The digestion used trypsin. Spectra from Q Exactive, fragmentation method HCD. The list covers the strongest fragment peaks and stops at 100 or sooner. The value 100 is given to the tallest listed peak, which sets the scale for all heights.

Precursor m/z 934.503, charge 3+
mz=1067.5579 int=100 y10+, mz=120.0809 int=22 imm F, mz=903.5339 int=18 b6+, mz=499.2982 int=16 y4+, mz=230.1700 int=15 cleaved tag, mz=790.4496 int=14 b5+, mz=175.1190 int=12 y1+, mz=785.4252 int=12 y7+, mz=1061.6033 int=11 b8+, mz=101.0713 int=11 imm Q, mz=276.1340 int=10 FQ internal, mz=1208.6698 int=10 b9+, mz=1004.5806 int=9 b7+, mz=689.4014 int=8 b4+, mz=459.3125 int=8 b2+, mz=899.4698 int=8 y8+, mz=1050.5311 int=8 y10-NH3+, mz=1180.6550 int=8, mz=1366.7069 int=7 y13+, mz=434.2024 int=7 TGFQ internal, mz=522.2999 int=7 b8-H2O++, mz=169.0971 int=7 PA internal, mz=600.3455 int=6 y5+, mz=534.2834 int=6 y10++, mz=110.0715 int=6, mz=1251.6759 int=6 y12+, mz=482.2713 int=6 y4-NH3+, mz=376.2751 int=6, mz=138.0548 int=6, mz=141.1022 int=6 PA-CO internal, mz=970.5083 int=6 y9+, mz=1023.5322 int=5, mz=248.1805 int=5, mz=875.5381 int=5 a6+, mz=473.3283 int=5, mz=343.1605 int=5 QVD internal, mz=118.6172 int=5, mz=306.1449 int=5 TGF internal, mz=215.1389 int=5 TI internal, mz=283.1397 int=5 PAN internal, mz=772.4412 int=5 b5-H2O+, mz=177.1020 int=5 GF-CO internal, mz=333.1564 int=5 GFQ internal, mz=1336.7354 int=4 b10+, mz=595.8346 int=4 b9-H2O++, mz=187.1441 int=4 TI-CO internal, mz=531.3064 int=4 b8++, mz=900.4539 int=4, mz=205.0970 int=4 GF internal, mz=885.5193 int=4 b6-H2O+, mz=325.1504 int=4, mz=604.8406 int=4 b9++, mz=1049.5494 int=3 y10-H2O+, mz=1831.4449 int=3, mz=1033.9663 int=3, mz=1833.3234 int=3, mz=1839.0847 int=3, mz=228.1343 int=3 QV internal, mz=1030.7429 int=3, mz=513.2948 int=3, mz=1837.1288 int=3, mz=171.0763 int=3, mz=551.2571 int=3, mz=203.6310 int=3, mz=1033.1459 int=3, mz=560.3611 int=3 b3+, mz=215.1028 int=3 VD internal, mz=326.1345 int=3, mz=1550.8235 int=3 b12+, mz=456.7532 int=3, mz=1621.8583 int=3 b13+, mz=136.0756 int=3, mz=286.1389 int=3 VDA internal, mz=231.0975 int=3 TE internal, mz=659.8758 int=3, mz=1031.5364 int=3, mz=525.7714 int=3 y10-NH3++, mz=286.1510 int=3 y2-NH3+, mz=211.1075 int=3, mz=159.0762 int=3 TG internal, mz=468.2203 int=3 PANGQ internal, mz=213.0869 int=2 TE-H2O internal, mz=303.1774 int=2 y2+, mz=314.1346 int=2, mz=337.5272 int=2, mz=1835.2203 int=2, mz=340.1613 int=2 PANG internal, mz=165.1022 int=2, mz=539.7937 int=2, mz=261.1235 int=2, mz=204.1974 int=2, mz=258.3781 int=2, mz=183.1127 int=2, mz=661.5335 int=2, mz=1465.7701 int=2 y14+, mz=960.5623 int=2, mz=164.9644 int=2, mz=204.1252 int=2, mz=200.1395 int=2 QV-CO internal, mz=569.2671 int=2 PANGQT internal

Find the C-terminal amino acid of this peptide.
Arginine, symbol R.

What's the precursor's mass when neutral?
2800.487 Da; that is (m/z − 1.00728) times 3.

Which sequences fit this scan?
TK(tmt)TETITGFQVDAIPANGQTPVQR
Posterior probability: 0.99
Could also be: none in contention

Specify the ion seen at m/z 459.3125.
The signal at m/z 459.3125 corresponds to b2+, namely the first 2 residues (TK), charge 1+.

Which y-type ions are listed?
y1, y2, y4, y5, y7, y8, y9, y10, y12, y13 and y14.